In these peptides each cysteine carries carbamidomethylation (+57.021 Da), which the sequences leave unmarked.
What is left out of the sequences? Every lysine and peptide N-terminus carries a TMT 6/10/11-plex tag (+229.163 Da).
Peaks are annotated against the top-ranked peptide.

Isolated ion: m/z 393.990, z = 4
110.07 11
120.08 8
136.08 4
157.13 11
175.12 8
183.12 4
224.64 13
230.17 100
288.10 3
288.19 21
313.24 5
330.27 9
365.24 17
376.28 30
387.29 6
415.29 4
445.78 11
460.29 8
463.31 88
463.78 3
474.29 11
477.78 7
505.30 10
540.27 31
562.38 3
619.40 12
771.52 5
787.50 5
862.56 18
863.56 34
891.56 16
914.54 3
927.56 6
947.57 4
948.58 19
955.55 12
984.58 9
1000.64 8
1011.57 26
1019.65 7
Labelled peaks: y(1) 376.28, y(2) 463.31, y(3) 562.38, y(4) 619.40, b(2) 540.27, b(4)^2 477.78, b(5) 1011.57, b(5)-64 947.57, a(1) 365.24, immonium Y 136.08, whole tag 230.17
Candidate: YM[Oxidation]GKGVSK
Match confidence: confident, 99%
Theoretical neutral mass: 1571.9314 Da | Share of listed intensity explained: 53% | Bonds covered: 5 of 7 | Taxon: Homo sapiens | Observed mass: 1571.931 Da | Stretches of unproven order: Y1-M2, G3-K4

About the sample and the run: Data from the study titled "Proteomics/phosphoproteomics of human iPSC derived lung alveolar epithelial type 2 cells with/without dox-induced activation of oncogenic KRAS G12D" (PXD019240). The specimen is from Homo sapiens. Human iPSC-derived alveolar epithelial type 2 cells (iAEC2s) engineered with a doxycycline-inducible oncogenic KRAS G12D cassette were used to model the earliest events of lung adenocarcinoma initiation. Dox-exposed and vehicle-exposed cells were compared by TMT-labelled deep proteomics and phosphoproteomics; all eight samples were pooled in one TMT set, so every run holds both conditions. The proteins were cleaved with trypsin. Spectra were acquired on Q Exactive HF-X. Charge deconvolution was applied to those fragments whose charge was readable.